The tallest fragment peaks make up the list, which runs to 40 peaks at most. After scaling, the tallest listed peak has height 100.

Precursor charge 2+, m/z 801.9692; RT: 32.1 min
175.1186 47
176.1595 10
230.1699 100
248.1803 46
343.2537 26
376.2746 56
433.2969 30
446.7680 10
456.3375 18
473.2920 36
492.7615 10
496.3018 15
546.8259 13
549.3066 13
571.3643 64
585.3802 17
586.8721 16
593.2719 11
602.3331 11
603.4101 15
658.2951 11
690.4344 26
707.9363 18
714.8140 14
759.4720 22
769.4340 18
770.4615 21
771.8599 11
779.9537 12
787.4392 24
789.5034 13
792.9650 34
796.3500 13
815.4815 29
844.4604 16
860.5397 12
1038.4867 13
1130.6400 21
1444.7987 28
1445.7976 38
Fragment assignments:
  230.1699 whole tag
  175.1186 y1
  473.2920 b2
  792.9650 precursor-H2O(2+)
  759.4720 y7
  1130.6400 y10
  844.4604 b5
  549.3066 b8-H2O(2+)
  602.3331 b3
  492.7615 b7-H2O(2+)
Leading candidate: K(+229.16)DELEGTLILSR (possible); else (+229.16)-KDELEGTLILSR (unlikely)
The peaks do not settle the modification site.
Precursor neutral mass: 1601.924 Da

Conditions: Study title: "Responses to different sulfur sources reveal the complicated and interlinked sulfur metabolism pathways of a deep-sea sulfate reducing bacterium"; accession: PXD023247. This sample is of Oceanidesulfovibrio marinus origin. Sample details: run type: fraction series; strain: CS1; material: cells. The peptides come from proteins digested with trypsin. Peptides were fragmented with HCD and the spectra were recorded on Q Exactive Plus.